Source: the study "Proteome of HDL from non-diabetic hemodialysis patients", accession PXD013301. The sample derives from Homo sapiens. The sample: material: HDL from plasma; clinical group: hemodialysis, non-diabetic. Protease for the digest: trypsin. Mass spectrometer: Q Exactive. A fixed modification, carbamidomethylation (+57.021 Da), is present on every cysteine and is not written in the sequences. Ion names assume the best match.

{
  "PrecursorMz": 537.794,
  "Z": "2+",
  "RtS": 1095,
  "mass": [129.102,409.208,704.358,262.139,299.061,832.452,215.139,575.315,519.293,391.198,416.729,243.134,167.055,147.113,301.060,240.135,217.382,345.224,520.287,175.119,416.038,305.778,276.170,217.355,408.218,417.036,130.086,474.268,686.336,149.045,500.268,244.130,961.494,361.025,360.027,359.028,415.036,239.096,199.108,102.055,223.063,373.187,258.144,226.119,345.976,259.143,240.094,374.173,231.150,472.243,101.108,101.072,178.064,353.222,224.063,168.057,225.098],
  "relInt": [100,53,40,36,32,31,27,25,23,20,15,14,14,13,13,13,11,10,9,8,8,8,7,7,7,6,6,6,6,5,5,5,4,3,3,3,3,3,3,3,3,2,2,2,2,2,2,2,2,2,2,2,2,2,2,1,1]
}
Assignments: 175.119 (y1 +R); 345.224 (y3 +GL); 474.268 (y4 +E); 575.315 (y5 +T); 704.358 (y6 +E); 832.452 (y7 +K); 416.729 (y7++); 961.494 (y8 +E); 243.134 (b2 +LE); 500.268 (b4 +KE); 408.218 (y7-NH3++); 472.243 (y8-H2O++); 353.222 (b3-H2O); 215.139 (a2); 101.108 (immonium K); 102.055 (immonium E)
Peptide: LEKETEGLR
Conf.: almost certain, 99%
Alternative assignments: nothing close
PTMs: none
Theoretical neutral mass: 1073.5717 Da
Share of listed intensity explained: 31%
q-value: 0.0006
Protein: Apolipoprotein A-I (APOA1, P02647)
Location: 99-107
Residues the ladder does not order: G7-L8